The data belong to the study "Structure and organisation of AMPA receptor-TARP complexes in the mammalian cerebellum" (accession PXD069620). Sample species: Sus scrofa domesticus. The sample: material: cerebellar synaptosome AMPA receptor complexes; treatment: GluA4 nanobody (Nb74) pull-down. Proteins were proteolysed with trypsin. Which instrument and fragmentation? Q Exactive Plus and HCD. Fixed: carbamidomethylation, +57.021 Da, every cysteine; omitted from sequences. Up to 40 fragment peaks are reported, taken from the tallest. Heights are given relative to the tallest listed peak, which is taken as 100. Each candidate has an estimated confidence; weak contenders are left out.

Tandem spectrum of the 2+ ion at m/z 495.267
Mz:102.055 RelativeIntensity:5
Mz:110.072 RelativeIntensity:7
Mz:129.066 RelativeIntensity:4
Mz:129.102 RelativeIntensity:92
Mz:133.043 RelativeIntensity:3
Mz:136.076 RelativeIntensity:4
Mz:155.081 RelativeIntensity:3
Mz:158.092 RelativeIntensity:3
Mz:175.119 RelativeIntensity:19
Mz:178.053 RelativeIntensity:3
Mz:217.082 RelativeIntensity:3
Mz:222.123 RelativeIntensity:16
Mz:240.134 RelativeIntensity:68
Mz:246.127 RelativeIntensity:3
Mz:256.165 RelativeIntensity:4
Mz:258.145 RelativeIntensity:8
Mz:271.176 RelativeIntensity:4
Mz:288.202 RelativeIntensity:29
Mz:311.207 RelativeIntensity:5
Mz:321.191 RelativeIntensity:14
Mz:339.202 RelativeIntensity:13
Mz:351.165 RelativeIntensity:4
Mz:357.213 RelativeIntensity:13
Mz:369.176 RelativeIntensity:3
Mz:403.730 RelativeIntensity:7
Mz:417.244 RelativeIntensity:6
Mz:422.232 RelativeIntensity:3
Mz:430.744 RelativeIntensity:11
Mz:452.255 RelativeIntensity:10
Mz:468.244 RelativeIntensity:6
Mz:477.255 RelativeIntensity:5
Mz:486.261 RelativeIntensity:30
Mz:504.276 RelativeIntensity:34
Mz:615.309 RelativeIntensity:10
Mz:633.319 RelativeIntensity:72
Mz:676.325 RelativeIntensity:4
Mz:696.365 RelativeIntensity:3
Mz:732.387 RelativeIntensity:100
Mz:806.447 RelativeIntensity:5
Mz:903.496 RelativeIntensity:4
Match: EKVESELR
Confidence: 90%
PTMs: none
Formula: C41H72N12O16
Theoretical neutral mass: 988.5189 Da
Explained intensity: 64%
Bonds covered: 7 of 7
Neutral mass: 988.519 Da
Interpreted peaks:
* 102.055 = a1
* 158.092 = y1-NH3
* 175.119 = y1
* 217.082 = int(ES)
* 240.134 = b2-H2O
* 258.145 = b2
* 271.176 = y2-NH3
* 288.202 = y2
* 339.202 = b3-H2O
* 357.213 = b3
* 417.244 = y3
* 422.232 = y7-NH3++
* 430.744 = y7++
* 468.244 = b4-H2O
* 504.276 = y4
* 615.309 = y5-H2O
* 633.319 = y5
* 732.387 = y6